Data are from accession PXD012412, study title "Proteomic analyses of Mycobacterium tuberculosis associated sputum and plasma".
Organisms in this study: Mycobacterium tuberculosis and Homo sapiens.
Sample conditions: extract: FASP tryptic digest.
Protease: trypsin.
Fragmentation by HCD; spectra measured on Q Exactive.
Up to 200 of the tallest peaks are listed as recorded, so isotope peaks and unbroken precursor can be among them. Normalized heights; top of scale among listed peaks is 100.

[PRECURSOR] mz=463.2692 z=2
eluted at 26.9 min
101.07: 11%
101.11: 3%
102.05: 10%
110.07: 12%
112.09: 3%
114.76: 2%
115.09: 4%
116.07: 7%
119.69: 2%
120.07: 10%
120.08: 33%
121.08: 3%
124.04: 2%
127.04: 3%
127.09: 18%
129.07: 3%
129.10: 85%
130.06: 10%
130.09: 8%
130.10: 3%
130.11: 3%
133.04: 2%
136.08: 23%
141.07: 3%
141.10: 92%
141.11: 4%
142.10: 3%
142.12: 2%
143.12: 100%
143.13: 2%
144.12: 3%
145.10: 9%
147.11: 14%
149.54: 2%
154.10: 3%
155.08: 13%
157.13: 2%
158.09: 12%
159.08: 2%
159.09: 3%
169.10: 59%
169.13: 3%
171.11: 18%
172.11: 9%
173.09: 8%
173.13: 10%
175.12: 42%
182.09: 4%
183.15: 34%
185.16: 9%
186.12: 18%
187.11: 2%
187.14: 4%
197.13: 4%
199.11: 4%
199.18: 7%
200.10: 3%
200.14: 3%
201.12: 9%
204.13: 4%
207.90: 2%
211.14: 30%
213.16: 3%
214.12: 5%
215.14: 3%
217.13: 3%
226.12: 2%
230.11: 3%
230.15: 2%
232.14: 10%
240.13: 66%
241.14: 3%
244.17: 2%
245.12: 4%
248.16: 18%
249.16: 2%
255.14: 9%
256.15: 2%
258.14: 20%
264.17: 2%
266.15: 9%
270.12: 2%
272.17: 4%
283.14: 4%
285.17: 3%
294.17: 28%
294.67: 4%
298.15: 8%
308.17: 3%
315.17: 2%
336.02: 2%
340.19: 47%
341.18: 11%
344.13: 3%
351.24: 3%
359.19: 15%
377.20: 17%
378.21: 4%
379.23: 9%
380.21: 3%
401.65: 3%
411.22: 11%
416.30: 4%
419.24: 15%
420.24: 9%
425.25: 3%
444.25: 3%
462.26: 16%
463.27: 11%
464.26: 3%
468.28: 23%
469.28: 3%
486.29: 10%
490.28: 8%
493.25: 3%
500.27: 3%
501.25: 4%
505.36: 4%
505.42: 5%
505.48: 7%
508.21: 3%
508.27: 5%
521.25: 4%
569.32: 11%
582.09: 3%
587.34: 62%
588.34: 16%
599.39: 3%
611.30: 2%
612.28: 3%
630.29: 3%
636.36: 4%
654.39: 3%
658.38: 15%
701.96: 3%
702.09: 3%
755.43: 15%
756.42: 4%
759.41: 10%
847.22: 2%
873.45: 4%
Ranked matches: {"GLPAPIEKT": "99%"}
PTMs: none | Mass error: -4.5 ppm | Share of listed intensity explained: 32% | Cleavages seen: 7 of 8 | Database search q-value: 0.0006 | Source protein: Immunoglobulin heavy constant gamma 2 (IGHG2, P01859) | Position in protein: 206-214 | Neutral mass: 924.524 Da | Cleavage: one end was not made by the enzyme
Peak annotations: 120.07 = y1; 248.16 = y2; 377.20 = y3; 490.28 = y4; 587.34 = y5; 294.17 = y5²⁺; 658.38 = y6; 755.43 = y7; 378.21 = y7²⁺; 171.11 = b2; 102.05 = y1-H2O; 230.15 = y2-H2O; 359.19 = y3-H2O; 569.32 = y5-H2O; 285.17 = y5-H2O²⁺; 143.12 = a2; 463.27 = parent²⁺; 266.15 = int PAP; 340.19 = int PIE; 379.23 = int LPAP; 411.22 = int APIE; 468.28 = int PIEK; 508.27 = int PAPIE; 101.11 = Imm-K; 144.12 = a2 isotope; 294.67 = y5²⁺ isotope; 469.28 = int PIEK isotope; 588.34 = y5 isotope